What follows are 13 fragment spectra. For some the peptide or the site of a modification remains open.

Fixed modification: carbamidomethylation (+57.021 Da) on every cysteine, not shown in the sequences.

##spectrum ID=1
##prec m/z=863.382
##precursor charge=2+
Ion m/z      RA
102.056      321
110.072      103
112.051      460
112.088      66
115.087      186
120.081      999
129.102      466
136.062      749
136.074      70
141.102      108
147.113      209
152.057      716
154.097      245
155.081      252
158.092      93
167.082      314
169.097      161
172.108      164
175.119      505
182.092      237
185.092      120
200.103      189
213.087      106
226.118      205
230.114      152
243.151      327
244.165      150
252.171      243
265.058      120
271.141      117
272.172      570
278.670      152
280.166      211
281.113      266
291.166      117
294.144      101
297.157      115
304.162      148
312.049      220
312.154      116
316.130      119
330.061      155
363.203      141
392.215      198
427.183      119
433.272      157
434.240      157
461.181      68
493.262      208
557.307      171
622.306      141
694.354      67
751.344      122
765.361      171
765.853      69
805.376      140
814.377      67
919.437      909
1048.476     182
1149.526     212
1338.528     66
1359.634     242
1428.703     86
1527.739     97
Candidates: {"QAPS[Phospho]ITEPAEETTGSK": "99%"}
Modified residues: phosphorylation on S4; Protein: Telomeric single stranded DNA binding POT1/Cdc13 domain-containing protein (NCU03754, Q1K7C0)
Peak identities: E immonium at 102.056, y1-H2O at 129.102, y1 at 147.113, a2 at 172.108, b2-H2O at 182.092, b2 at 200.103, y3 at 291.166, b3 at 297.157, y4 at 392.215, internal EPAE at 427.183, y5 at 493.262, y6 at 622.306, y7 at 751.344, y9 at 919.437, y10 at 1048.476, y11 at 1149.526

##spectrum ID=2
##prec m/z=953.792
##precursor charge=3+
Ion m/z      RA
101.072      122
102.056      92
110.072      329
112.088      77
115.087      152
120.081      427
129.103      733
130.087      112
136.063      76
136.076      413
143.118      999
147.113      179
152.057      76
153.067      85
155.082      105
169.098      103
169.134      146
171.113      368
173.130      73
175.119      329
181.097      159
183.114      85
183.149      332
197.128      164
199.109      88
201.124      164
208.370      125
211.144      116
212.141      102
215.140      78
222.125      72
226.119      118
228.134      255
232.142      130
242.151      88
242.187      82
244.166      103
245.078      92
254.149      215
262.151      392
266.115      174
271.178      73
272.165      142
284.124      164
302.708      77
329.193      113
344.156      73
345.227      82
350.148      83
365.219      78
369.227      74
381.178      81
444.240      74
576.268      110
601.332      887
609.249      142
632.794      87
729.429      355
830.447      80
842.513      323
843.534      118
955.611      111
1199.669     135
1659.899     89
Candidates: {"[Acetyl]-AST[Phospho]PLPDHMQPTYVDEILKPLESR": "65%", "[Acetyl]-AS[Phospho]TPLPDHMQPTYVDEILKPLESR": "20%"}
Protein: Tyrosine decarboxylase (NCU01147, F5HAE7)
Peak identities, taking the likeliest candidate: Q immonium at 101.072, E immonium at 102.056, H immonium at 110.072, R-NH3 immonium at 112.088, Y immonium at 136.076, y1 at 175.119, y2 at 262.151, b3-H3PO4 at 284.124, internal PDH at 350.148, y6 2+ at 365.219, b4-H3PO4 at 381.178, internal PTYVD at 576.268, y5 at 601.332, internal PDHMQ at 609.249, y6 at 729.429, y14 2+ at 830.447, y7 at 842.513, y8 at 955.611, y10 at 1199.669, y14 at 1659.899

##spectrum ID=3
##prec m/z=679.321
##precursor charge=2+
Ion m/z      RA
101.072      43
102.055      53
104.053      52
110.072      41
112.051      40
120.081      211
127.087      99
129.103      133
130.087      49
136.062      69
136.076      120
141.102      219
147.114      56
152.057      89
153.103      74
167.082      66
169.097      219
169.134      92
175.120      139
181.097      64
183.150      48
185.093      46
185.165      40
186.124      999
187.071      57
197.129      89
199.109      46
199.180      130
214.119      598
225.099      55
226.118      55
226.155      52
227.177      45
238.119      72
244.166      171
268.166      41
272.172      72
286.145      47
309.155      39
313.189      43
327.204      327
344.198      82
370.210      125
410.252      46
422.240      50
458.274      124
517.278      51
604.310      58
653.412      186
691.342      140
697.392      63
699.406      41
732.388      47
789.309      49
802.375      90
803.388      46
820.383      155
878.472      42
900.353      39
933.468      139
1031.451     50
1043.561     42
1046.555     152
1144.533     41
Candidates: {"NVLIESSFGS[Phospho]PK": "99%"}
Modified residues: phosphorylation on S10; Protein: Heat shock protein 60 (hsp60, Q1K566)
Peak identities: E immonium at 102.055, F immonium at 120.081, y1-H2O at 129.103, y1-NH3 at 130.087, y1 at 147.114, a2 at 186.124, internal LI-CO at 199.180, b2 at 214.119, y2-H2O at 226.155, internal LI at 227.177, y2 at 244.166, y3-H3PO4 at 313.189, b3 at 327.204, y4-H3PO4 at 370.210, y5-H3PO4 at 517.278, y6-H3PO4 at 604.310, y7-H3PO4 at 691.342, y8-H3PO4 at 820.383, y8-H2O at 900.353, y9-H3PO4 at 933.468, y9 at 1031.451, y10-H3PO4 at 1046.555, y10 at 1144.533

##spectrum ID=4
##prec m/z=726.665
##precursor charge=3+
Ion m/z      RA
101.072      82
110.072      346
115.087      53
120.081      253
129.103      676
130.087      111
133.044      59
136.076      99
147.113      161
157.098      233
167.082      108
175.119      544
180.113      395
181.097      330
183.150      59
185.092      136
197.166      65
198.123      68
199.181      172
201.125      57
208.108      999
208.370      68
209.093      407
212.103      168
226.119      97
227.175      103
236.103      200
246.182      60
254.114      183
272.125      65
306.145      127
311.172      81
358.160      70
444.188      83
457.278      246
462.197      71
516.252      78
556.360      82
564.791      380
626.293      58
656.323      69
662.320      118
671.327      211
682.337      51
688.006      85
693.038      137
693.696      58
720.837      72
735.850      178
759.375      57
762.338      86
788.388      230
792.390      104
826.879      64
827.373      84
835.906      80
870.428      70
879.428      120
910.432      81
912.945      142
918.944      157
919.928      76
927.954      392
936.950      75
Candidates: {"QPPSSIEGSS[Phospho]PSRPTMFHR": "70%", "QPPSSIEGS[Phospho]SPSRPTMFHR": "25%"}
Protein: Polyamine acetyltransferase (NCU05291, Q7S907)
Peak identities, taking the likeliest candidate: a1 at 101.072, H immonium at 110.072, F immonium at 120.081, internal PS-CO at 157.098, internal PS-H2O at 167.082, y1 at 175.119, internal PS at 185.092, a2 at 198.123, internal SI at 201.125, b2-H2O at 208.108, b2-NH3 at 209.093, b2 at 226.119, internal PSS-H2O at 254.114, internal PSS at 272.125, b3-NH3 at 306.145, y9 2+ at 564.791, y12-H3PO4 2+ at 671.327, y13-H3PO4 2+ at 735.850, y6 at 788.388, y14-H3PO4 2+ at 792.390, y15-H3PO4 2+ at 835.906, y16-H3PO4 2+ at 879.428, y17-H3PO4 2+ at 927.954

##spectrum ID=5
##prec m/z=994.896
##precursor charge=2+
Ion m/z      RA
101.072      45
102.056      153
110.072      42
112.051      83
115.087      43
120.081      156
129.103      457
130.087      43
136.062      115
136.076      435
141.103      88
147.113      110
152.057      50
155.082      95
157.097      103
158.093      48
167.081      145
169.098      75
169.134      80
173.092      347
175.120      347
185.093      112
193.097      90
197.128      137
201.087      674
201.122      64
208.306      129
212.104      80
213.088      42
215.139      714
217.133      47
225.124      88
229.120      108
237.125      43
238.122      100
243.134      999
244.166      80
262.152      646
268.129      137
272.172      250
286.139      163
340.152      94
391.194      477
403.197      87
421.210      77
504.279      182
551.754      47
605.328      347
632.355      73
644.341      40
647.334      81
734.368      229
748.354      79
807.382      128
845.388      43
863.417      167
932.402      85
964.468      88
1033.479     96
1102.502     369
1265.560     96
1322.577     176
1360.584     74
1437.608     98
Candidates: {"IELDGYS[Phospho]S[Phospho]TEETIESR": "65%", "IELDGY[Phospho]SS[Phospho]TEETIESR": "15%", "IELDGY[Phospho]S[Phospho]STEETIESR": "10%"}
Protein: Morphogenesis protein (NCU07481, Q7SG59)
Peak identities, taking the likeliest candidate: E immonium at 102.056, Y immonium at 136.076, y1-NH3 at 158.093, y1 at 175.120, internal LD-CO at 201.122, a2 at 215.139, b2-H2O at 225.124, internal LD at 229.120, b2 at 243.134, y2 at 262.152, internal LDG at 286.139, y3 at 391.194, y4 at 504.279, y5 at 605.328, y6 at 734.368, y7-H2O at 845.388, y7 at 863.417, y8 at 964.468, y9-H3PO4 at 1033.479

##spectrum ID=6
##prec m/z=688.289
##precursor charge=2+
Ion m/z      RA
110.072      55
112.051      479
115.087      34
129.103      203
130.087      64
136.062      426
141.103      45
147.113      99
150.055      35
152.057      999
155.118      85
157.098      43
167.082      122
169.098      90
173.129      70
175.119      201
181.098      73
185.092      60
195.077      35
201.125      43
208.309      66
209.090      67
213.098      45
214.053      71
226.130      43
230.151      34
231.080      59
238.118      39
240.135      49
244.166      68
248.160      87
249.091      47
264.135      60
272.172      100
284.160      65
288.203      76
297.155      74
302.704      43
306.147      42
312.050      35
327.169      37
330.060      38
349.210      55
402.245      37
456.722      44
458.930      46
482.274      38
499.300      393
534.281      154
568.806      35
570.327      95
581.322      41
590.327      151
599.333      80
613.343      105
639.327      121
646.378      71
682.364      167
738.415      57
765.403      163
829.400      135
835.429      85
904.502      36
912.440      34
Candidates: {"LSTM[Oxidation]M[Oxidation]S[Phospho]NPNLR": "98%"}
Modified residues: oxidation on M4, oxidation on M5 and phosphorylation on S6; Protein: Uncharacterized protein (NCU09370, V5IQW5)
Peak identities: a2 at 173.129, y1 at 175.119, b2 at 201.125, b3-H2O at 284.160, y2 at 288.203, y3 at 402.245, y4-NH3 at 482.274, y4 at 499.300, y5 at 613.343, y6-H3PO4 at 682.364, y7-H3PO4 at 829.400

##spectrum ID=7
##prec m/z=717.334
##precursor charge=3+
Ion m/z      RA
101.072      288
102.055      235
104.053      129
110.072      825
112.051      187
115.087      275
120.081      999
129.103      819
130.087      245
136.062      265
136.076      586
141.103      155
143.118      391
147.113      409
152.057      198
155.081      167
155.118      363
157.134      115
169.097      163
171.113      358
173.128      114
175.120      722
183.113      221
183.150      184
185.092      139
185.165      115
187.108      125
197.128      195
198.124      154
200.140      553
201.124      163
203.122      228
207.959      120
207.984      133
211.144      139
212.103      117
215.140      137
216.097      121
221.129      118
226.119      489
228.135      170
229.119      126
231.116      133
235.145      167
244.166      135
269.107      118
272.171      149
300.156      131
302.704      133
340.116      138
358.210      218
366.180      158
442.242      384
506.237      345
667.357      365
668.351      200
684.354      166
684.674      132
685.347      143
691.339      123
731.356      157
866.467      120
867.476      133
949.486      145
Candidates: {"LPFDPPPGAGDYAMQMRMR": "90%"}
Modified residues: none; Protein: Protein kinase (stk-26, Q1K7L4)
Peak identities: Q immonium at 101.072, M immonium at 104.053, F immonium at 120.081, Y immonium at 136.076, y1 at 175.120, a2 at 183.150, b2 at 211.144, internal PGA at 226.119, b3 at 358.210, b6 at 667.357, b10 at 949.486

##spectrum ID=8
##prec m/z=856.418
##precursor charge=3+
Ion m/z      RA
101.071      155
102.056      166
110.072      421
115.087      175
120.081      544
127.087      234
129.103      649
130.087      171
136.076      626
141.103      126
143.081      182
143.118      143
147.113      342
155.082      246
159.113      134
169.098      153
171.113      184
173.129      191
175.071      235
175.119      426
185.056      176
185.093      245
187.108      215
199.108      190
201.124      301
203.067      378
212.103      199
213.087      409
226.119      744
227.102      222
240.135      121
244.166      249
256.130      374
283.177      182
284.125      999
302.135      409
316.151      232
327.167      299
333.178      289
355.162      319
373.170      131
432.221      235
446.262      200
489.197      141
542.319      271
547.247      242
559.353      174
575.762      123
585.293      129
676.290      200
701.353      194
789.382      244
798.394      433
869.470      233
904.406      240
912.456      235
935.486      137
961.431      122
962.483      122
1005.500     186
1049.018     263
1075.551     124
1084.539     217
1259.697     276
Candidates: {"RRQSS[Phospho]AAGQAGM[Oxidation]PVNLSGTGLTSPK": "25%", "RRQS[Phospho]SAAGQAGM[Oxidation]PVNLSGTGLTSPK": "20%", "RRQSSAAGQAGM[Oxidation]PVNLS[Phospho]GTGLTSPK": "5%", "RRQSSAAGQAGM[Oxidation]PVNLSGTGLTS[Phospho]PK": "5%"}
Peak identities, taking the likeliest candidate: Q immonium at 101.071, y1-H2O at 129.103, y1-NH3 at 130.087, y1 at 147.113, y2 at 244.166, b10 2+ at 547.247, b11 2+ at 575.762, b17 2+ at 904.406

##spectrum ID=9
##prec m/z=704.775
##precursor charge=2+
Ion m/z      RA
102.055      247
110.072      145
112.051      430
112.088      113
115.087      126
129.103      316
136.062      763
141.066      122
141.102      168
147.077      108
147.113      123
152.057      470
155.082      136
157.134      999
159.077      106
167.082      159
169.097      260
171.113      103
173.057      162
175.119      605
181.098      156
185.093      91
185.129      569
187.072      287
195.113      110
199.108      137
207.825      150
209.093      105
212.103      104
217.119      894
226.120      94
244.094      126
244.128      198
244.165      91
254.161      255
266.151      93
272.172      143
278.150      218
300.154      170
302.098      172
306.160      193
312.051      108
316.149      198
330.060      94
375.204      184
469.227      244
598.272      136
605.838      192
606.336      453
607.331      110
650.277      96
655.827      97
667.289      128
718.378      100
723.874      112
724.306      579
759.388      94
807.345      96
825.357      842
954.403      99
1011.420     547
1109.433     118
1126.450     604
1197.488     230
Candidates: {"IADGETGS[Phospho]EYMR": "98%"}
Modified residues: phosphorylation on S8; Protein: Autophagy-related protein 11 (apg-8, Q7S055)
Peak identities: E immonium at 102.055, R-NH3 immonium at 112.088, a2 at 157.134, y1 at 175.119, b2 at 185.129, internal ADG at 244.094, b3 at 300.154, internal DGE at 302.098, y2 at 306.160, y3 at 469.227, y4 at 598.272, y5-H3PO4 at 667.289, y6-H3PO4 at 724.306, y7-H3PO4 at 825.357, y8-H3PO4 at 954.403, y9-H3PO4 at 1011.420, y10-H3PO4 at 1126.450, y11-H3PO4 at 1197.488

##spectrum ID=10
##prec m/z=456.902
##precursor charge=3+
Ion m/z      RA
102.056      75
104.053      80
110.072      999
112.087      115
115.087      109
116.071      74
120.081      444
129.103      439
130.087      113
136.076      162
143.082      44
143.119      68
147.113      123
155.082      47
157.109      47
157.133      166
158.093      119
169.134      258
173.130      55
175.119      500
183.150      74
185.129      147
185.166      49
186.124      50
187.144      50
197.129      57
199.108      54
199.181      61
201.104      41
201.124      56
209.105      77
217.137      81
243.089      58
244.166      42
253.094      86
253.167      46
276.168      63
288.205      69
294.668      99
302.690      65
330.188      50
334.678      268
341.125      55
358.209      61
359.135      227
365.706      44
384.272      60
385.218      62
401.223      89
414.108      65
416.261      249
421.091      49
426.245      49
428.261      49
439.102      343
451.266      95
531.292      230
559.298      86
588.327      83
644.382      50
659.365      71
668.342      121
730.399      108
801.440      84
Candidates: {"RISAMIYEETR": "90%"}
Modified residues: none; Protein: Histone H4 (hH4-1, P04914)
Peak identities: E immonium at 102.056, M immonium at 104.053, R-NH3 immonium at 112.087, Y immonium at 136.076, y1-H2O at 157.109, y1-NH3 at 158.093, y1 at 175.119, b2-NH3 at 253.167, y2 at 276.168, b4 at 428.261, b5 at 559.298

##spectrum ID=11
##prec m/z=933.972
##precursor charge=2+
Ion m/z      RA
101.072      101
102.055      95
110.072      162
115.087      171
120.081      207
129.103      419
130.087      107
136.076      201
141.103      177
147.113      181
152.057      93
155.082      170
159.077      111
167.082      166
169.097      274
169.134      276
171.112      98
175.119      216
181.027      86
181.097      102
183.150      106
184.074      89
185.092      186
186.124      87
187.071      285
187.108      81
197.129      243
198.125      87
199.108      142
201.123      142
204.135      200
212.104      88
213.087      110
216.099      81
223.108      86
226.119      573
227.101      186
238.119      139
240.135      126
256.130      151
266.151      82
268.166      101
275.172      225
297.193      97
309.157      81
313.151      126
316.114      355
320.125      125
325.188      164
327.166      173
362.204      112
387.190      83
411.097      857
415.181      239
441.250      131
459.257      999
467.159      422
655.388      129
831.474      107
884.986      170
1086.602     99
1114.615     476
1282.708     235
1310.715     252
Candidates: {"S[Phospho]YSVTDRLPLPVPSAGK": "65%", "SYS[Phospho]VTDRLPLPVPSAGK": "20%", "SYSVT[Phospho]DRLPLPVPSAGK": "5%"}
Protein: F-box domain-containing protein (NCU03881, Q7RXG9)
Peak identities, taking the likeliest candidate: y1-H2O at 129.103, y1-NH3 at 130.087, Y immonium at 136.076, y1 at 147.113, y2-H2O at 186.124, y2-NH3 at 187.108, y2 at 204.135, internal SAG at 216.099, internal PSA-H2O at 238.119, internal PSA at 256.130, y3 at 275.172, internal PSAG at 313.151, b3-H3PO4 at 320.125, y4 at 362.204, y5-H2O at 441.250, y5 at 459.257, precursor-H3PO4 2+ at 884.986, b12-H3PO4 at 1310.715

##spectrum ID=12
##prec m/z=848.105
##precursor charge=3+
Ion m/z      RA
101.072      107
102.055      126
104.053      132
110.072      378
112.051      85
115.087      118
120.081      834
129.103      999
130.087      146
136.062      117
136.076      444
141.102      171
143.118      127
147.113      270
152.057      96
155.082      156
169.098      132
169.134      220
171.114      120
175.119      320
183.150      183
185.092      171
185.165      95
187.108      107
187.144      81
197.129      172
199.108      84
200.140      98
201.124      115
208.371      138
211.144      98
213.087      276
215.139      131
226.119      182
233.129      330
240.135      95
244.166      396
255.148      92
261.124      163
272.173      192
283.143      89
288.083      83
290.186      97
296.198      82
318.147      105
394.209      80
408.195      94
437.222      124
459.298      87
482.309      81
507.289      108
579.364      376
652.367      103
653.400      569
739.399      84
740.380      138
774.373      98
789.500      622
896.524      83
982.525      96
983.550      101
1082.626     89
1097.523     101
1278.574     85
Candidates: {"LVKTNPKNS[Phospho]PRPGAARPVS[Phospho]APPK": "25%", "LVKT[Phospho]NPKNSPRPGAARPVS[Phospho]APPK": "15%", "LVKT[Phospho]NPKNS[Phospho]PRPGAARPVSAPPK": "15%"}
Peak identities, taking the likeliest candidate: y1-H2O at 129.103, y1-NH3 at 130.087, y1 at 147.113, y3 2+ at 171.114, a2 at 185.165, y2 at 244.166, b6 at 653.400

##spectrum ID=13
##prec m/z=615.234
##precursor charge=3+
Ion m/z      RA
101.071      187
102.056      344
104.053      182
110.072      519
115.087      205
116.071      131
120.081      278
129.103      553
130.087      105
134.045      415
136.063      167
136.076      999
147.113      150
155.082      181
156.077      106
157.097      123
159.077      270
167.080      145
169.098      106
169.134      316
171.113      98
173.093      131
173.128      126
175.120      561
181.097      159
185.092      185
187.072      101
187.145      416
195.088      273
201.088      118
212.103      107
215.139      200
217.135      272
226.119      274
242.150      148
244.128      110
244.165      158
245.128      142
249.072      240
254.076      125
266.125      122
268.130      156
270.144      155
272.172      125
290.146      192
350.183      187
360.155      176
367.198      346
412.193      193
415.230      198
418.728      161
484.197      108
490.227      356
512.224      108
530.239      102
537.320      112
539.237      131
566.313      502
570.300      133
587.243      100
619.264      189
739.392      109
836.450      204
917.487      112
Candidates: {"GHAYTYSS[Phospho]DYEAEDR": "30%", "GHAYTYS[Phospho]SDYEAEDR": "25%", "GHAYTYSSDY[Phospho]EAEDR": "25%", "GHAYTY[Phospho]SSDYEAEDR": "15%"}
Protein: Sec7 domain-containing protein (NCU02347, Q7S408)
Peak identities, taking the likeliest candidate: E immonium at 102.056, H immonium at 110.072, Y immonium at 136.076, y1 at 175.120, b2 at 195.088, b3 at 266.125, y2 at 290.146, y4 at 490.227, b5-H2O at 512.224, b5 at 530.239, y5 at 619.264

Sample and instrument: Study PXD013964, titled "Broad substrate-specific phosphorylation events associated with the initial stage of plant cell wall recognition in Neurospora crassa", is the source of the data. The sample analysed here came from Neurospora crassa. Proteins were subjected to digestion with trypsin. Instrument of acquisition: Q Exactive.